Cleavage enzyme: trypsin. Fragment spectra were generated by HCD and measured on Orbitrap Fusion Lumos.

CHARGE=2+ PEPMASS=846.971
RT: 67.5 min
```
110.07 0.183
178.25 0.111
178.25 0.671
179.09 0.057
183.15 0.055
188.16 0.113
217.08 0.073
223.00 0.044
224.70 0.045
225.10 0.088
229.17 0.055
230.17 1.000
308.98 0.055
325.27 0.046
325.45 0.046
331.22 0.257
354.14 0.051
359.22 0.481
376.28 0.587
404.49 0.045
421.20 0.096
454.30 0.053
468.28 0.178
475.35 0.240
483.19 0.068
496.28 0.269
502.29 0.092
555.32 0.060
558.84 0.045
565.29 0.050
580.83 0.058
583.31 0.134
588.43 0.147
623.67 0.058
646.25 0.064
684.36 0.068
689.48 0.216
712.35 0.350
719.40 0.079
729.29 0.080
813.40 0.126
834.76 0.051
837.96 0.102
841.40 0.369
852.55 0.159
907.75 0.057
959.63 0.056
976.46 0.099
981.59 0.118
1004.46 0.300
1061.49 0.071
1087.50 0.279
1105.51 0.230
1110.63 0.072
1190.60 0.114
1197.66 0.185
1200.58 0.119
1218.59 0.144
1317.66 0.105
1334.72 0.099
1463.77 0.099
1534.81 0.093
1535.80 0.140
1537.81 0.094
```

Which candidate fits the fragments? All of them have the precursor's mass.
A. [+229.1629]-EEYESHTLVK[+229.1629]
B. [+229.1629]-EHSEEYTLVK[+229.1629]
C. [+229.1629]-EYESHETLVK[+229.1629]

B fits best.

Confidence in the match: firm
Ions assigned: 110.07 -> imm(H), 217.08 -> int(SE), 225.10 -> int(HS), 230.17 -> cleaved tag, 331.22 -> a1, 354.14 -> int(HSE), 359.22 -> b1, 376.28 -> y1, 421.20 -> b5(2+), 468.28 -> a2, 475.35 -> y2, 483.19 -> int(HSEE), 496.28 -> b2, 555.32 -> a3, 565.29 -> b3-H2O, 583.31 -> b3, 588.43 -> y3, 684.36 -> a4, 689.48 -> y4, 712.35 -> b4, 813.40 -> a5, 837.96 -> p-H2O(2+), 841.40 -> b5, 852.55 -> y5, 976.46 -> a6, 981.59 -> y6, 1004.46 -> b6, 1087.50 -> b7-H2O, 1105.51 -> b7, 1110.63 -> y7, 1190.60 -> a8, 1197.66 -> y8, 1200.58 -> b8-H2O, 1218.59 -> b8, 1317.66 -> b9, 1334.72 -> y9